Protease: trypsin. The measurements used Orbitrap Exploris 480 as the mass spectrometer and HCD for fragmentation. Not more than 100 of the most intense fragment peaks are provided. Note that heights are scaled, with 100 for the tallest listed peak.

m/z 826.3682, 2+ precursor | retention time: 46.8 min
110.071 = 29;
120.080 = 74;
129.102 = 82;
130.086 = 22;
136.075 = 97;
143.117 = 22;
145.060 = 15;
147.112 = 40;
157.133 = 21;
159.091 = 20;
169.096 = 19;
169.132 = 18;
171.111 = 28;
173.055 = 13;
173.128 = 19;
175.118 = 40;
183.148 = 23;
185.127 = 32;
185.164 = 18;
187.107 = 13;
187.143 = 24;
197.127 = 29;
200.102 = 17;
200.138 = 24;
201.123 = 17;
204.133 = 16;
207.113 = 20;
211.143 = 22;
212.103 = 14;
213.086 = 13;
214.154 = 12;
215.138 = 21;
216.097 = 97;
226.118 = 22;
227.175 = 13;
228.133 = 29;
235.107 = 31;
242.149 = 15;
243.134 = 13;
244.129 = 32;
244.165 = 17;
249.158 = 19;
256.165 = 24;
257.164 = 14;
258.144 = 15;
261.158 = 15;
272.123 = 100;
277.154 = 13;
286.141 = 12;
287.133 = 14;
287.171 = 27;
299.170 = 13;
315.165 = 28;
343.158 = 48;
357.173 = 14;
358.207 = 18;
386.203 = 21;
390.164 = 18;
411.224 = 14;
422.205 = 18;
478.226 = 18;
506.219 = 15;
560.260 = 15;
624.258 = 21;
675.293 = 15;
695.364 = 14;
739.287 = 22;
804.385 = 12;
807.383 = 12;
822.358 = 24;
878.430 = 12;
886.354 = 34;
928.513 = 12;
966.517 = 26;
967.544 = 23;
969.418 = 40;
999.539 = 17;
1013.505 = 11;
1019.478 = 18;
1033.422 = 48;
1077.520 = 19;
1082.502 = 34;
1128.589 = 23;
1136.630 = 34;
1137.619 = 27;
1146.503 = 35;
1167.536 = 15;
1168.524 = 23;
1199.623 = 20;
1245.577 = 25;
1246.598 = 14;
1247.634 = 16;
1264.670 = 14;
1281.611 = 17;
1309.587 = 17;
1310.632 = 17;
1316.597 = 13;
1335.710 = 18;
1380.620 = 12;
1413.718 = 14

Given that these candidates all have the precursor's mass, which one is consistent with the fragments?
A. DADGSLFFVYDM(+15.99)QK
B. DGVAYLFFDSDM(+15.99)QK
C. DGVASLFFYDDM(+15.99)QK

DGVAYLFFDSDM(+15.99)QK, option B.

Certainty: very strong
Explained peaks: y1 +K 147.112, y3 +M(+15.99)Q 422.205, y5 +SD 624.258, y6 +D 739.287, y7 +F 886.354, y8 +F 1033.422, y9 +L 1146.503, y10 +Y 1309.587, y11 +A 1380.620, b2 +DG 173.055, b3 +V 272.123, b4 +A 343.158, b5 +Y 506.219, y1-H2O 129.102, y1-NH3 130.086, y2-NH3 258.144, y3-CH4SO 358.207, y5-CH4SO 560.260, y6-CH4SO 675.293, y7-CH4SO 822.358, y8-CH4SO 969.418, y9-CH4SO 1082.502, y10-CH4SO 1245.577, a2 145.060, a3 244.129, a4 315.165, a5 478.226, int GVA 228.133, imm. F 120.080, imm. Y 136.075